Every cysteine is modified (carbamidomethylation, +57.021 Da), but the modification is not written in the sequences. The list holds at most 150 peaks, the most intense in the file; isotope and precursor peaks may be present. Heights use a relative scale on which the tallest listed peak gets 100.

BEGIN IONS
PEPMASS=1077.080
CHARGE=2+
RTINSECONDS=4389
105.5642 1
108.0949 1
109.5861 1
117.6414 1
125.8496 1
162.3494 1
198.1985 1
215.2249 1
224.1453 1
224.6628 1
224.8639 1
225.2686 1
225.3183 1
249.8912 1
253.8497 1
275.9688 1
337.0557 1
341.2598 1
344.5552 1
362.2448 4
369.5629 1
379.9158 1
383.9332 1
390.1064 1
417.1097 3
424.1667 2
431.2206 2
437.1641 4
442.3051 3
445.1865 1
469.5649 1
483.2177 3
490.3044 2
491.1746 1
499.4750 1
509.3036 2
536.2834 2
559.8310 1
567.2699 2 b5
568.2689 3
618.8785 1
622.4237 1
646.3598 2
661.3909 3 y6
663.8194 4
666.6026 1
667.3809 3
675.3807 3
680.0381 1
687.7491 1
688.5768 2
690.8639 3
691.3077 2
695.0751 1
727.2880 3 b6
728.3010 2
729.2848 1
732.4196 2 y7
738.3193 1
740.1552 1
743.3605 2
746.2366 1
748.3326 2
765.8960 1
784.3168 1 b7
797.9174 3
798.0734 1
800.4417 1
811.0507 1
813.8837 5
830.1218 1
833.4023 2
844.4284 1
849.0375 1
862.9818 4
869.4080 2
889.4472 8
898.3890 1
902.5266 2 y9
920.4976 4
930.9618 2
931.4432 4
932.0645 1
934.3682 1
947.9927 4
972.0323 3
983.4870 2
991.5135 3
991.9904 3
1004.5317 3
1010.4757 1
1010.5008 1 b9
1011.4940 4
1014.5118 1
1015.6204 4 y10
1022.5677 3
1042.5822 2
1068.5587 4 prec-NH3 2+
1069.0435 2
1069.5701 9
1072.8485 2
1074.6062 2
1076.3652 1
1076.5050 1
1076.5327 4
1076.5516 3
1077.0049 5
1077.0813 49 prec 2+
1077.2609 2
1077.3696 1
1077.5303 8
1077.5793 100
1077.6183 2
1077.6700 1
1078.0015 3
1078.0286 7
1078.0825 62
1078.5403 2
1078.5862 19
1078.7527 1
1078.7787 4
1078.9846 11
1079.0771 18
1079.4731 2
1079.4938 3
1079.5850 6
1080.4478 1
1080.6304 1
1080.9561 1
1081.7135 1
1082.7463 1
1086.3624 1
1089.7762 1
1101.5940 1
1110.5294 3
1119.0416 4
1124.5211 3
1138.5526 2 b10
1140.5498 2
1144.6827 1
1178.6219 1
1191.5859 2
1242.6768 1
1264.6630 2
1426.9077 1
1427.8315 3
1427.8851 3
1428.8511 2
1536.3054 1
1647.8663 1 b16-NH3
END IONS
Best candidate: ALMNHCGLLQLGLATAQTLK
Assignment confidence: probable, 90%
Modified residues: only the fixed ones
Elemental formula: C93H161N27O27S2
Monoisotopic mass: 2152.1497 Da
Intensity explained: 14%
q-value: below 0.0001
Source protein: Sec1 family domain-containing protein 2 (SCFD2, Q8WU76)
Location: 399-418
Measured neutral mass: 2152.145 Da
Residues whose order the peaks leave open: A1-H5, G12-L13, T15-K20

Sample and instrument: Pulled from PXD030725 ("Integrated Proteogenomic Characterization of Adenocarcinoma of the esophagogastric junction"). The sample was taken from Homo sapiens. Digestion: trypsin. Instrument of acquisition: autoflex.